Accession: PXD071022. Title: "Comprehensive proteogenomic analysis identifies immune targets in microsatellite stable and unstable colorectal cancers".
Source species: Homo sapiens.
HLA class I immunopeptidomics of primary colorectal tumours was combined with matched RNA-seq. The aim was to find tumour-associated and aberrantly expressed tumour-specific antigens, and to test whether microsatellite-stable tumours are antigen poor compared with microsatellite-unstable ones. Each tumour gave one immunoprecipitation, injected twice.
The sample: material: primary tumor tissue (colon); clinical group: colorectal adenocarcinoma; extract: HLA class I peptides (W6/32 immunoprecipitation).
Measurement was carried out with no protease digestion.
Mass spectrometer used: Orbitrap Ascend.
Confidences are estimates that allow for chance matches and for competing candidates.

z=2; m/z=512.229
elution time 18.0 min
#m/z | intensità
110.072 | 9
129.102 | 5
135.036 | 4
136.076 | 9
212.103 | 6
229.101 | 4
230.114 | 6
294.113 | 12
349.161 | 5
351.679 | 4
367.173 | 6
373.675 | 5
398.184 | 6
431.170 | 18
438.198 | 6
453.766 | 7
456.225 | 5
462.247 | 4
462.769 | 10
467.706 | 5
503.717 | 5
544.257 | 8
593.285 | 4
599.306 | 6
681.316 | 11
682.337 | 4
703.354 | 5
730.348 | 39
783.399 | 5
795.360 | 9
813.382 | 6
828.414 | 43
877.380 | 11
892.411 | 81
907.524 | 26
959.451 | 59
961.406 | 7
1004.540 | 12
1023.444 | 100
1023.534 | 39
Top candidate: MPNHIHM(ox)GA
Assignment confidence: 99%
Modifications: oxidation on M7
Elemental formula: C42H66N14O12S2
Theoretical neutral mass: 1022.4426 Da
Share of listed intensity explained: 49%
Backbone bonds with an ion: 8 of 8
Taxon: Homo sapiens
Measured neutral mass: 1022.443 Da
Peak assignments: H immonium (110.07); b2 (229.10); y3-CH4SO (230.11); y3 (294.11); internal-PNH (349.16); y4-CH4SO (367.17); y7²⁺ (398.18); y4 (431.17); y8-NH3²⁺ (438.20); internal-PNHI (462.25); b8²⁺ (467.71); precursor-NH3²⁺ (503.72); y5 (544.26); b5 (593.29); internal-PNHIH (599.31); y6 (681.32); b6 (730.35); y7 (795.36); b7-CH4SO (813.38); y8-CH4SO (828.41); b7 (877.38); y8 (892.41)